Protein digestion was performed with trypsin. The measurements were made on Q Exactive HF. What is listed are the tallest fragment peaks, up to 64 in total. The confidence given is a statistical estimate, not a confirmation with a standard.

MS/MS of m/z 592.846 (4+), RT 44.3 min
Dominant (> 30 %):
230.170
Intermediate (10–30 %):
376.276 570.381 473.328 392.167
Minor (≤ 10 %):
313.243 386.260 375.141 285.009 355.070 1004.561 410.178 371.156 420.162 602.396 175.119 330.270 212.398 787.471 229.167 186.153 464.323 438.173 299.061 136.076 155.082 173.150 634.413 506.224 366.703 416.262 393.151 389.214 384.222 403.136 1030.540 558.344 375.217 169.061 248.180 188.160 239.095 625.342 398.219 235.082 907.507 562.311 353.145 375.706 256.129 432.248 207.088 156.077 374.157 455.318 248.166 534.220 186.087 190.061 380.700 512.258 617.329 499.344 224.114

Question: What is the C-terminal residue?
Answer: The residue is lysine (K).

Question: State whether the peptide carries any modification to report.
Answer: Yes. Modification entry: a TMT 6/10/11-plex tag on K5, a TMT 6/10/11-plex tag on K12 and a TMT 6/10/11-plex tag on K15.

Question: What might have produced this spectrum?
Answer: EGNHK[+229.1629]PGTDYLK[+229.1629]PPK[+229.1629]
Assignment confidence: 0.99
Alternative assignments: none found

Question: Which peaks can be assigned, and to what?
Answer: 136.076 -> immonium Y, 169.061 -> b2-H2O+, 230.170 -> tag ion, 256.129 -> int(PGT), 371.156 -> int(PGTD), 376.276 -> y1+, 389.214 -> b5-H2O++, 398.219 -> b5++, 410.178 -> a4+, 420.162 -> b4-H2O+, 438.173 -> b4+, 455.318 -> y2-H2O+, 464.323 -> y4++, 473.328 -> y2+, 534.220 -> int(PGTDY), 570.381 -> y3+, 602.396 -> y6++, 634.413 -> int(YLK[+229.1629]), 787.471 -> y10++